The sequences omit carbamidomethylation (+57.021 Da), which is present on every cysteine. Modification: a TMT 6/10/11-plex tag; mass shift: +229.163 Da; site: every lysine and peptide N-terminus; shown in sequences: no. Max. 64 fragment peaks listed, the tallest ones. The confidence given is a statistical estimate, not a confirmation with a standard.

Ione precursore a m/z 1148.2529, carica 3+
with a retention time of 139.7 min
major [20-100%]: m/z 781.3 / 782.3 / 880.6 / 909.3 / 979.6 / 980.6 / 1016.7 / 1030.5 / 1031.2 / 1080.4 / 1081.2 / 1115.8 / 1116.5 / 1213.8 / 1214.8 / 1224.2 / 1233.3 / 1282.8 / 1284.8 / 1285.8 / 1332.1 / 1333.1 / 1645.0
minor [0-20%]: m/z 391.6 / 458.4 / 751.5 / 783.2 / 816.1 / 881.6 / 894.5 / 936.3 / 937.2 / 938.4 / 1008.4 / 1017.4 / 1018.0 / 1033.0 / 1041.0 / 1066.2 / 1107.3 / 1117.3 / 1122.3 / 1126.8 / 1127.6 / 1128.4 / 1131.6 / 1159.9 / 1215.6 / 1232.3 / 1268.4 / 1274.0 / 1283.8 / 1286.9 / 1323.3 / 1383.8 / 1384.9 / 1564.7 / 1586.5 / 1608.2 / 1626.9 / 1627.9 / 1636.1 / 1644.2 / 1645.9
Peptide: SWNYRPGPQGEEGEGWVASFVVPPEALVR
Chance of being right: 99%
Modifications: only the fixed ones; Elemental formula: C155[13C]4H233N40[15N]O45; Intensity explained: 43%; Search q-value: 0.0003; From protein: Uncharacterized protein (PAPYR_4138, A0ABQ8UKK4); Location: 291-319; Taxon: Paratrimastix pyriformis; Neutral mass: 3441.737 Da
Interpreted peaks:
m/z 391.6: y7 2+
m/z 458.4: y4
m/z 751.5: b11 2+
m/z 781.3: y7
m/z 782.3: y7 M+1
m/z 816.1: b12 2+
m/z 880.6: y8
m/z 881.6: y8 M+1
m/z 909.3: b14 2+
m/z 979.6: y9
m/z 1030.5: b16 2+
m/z 1080.4: b17 2+
m/z 1115.8: b18 2+
m/z 1126.8: y10
m/z 1127.6: y10 M+1
m/z 1213.8: y11
m/z 1214.8: y11 M+1
m/z 1284.8: y12
m/z 1332.1: y25 2+ or b22 2+
m/z 1383.8: y13
m/z 1626.9: y15
m/z 1627.9: y15 M+1

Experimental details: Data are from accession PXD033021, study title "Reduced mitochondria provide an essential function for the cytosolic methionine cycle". The sample comes from Paratrimastix pyriformis. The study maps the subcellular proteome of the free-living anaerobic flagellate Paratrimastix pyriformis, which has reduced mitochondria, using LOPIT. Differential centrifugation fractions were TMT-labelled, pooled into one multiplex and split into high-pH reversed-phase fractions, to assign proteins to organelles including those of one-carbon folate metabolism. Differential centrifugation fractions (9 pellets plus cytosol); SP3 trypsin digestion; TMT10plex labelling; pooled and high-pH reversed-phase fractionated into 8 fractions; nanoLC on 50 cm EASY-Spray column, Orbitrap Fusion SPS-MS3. Peptides were generated by digestion with trypsin. Recorded with CID fragmentation (instrument: Orbitrap Fusion). MS2 resolution: low (0.5 m/z tolerance).